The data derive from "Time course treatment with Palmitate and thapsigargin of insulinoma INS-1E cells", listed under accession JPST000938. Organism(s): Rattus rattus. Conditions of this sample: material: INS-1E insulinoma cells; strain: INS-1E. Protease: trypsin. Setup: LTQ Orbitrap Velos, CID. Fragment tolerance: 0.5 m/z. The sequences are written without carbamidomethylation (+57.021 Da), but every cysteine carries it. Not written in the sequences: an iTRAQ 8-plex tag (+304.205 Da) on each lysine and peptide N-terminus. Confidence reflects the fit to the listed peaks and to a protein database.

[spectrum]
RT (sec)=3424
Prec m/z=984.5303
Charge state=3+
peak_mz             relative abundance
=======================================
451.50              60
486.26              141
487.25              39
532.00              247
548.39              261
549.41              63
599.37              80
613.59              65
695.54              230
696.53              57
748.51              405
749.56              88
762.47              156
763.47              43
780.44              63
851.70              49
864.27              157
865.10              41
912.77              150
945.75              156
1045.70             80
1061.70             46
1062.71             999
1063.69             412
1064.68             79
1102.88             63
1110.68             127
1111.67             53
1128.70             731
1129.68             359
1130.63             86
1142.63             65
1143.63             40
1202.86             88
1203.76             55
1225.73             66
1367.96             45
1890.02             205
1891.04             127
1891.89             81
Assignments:
| m/z | ion |
|---|---|
| 1062.71 | y7+ |
| 1128.70 | b8+ |
| 1063.69 | y7+ 13C |
| 748.51 | b4+ |
| 1129.68 | b8+ 13C |
| 548.39 | y2+ |
| 532.00 | y7++ |
| 695.54 | y3+ |
| 1890.02 | b14+ |
| 864.27 | y12++ or b13++ |
| 945.75 | b14++ |
| 912.77 | y13++ |
| 1110.68 | b8-H2O+ |
| 1891.04 | b14+ 13C |
| 749.56 | b4+ 13C |
| 1202.86 | b19++ |
| 549.41 | y2+ 13C |
| 1102.88 | y17++ |
| 451.50 | y1+ |
| 696.53 | y3+ 13C |
| 851.70 | y5+ |
Peptide: VQTDPPSVPICDLYPNGVFPK
Certainty: secure, 99%
Mods: only the fixed ones; Formula: C121[13C]14H211N31[15N]2O38S; Monoisotopic mass: 2950.5724 Da; Error: -1.1 ppm; Share of listed intensity explained: 79%; Cleavages seen: 7 of 20; Neutral mass: 2950.569 Da; Order taken from the database: V1-D4, P5-V8, P9-Y14, P15-N16, G17-V18